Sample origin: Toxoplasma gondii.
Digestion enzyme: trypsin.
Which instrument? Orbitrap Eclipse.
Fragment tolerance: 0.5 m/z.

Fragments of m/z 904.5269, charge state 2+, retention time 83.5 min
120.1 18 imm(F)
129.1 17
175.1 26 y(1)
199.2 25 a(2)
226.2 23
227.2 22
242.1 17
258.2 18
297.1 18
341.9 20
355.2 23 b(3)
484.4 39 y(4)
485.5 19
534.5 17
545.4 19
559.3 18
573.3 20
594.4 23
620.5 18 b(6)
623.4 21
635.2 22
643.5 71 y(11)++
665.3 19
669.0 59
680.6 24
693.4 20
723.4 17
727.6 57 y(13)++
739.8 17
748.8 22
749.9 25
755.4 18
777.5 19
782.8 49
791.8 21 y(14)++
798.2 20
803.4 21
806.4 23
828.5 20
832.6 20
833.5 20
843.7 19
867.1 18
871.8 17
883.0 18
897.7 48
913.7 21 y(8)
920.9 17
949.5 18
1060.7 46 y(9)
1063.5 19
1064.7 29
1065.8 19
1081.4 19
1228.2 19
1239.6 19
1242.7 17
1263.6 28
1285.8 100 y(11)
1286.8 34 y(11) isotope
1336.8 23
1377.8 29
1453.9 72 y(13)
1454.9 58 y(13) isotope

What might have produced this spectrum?
1. LLQPAPQFSTQIPVLR (0.99)

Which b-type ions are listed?
b3 and b6.

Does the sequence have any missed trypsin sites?
The peptide contains none.

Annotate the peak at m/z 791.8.
The peak at m/z 791.8 is assigned to y(14)++, which represents the last 14 residues (QPAPQFSTQIPVLR), charge 2+.